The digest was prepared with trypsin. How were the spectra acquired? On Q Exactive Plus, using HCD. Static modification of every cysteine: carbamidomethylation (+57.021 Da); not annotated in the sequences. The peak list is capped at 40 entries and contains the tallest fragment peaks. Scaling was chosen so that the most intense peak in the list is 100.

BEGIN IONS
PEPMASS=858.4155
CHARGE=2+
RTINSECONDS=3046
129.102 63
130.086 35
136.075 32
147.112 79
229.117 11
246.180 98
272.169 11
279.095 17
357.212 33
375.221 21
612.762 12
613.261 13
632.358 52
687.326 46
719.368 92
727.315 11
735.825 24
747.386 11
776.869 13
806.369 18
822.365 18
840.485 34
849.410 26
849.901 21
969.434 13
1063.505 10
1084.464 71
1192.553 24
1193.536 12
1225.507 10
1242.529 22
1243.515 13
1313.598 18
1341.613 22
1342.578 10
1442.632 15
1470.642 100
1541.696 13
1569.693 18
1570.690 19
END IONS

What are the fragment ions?
- y1-18, 129.102
- y1-17, 130.086
- immonium Y, 136.075
- y1, 147.112
- VE internal, 229.117
- y2, 246.180
- b2, 279.095
- y3-18, 357.212
- y3, 375.221
- b11-18^2, 612.762
- b11-17^2, 613.261
- y6, 632.358
- y13^2, 719.368
- b13-17^2, 727.315
- b13^2, 735.825
- y7, 747.386
- y14^2, 776.869
- b7, 822.365
- prec-18^2, 849.410
- prec-17^2, 849.901
- b8, 969.434
- b9, 1084.464
- b11-17, 1225.507
- b11, 1242.529
- a12, 1313.598
- b12, 1341.613
- b13, 1470.642
- b14, 1569.693
- b14 13C, 1570.690

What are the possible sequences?
YDTTQGRFDGTVEVK
How sure: very strong

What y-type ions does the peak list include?
y1, y2, y3, y6, y7, y13 and y14.

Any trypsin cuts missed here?
Total missed: 1 (after R7).

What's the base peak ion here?
What appears at m/z 1470.642 is b13, namely the first 13 residues (YDTTQGRFDGTVE), charge 1+.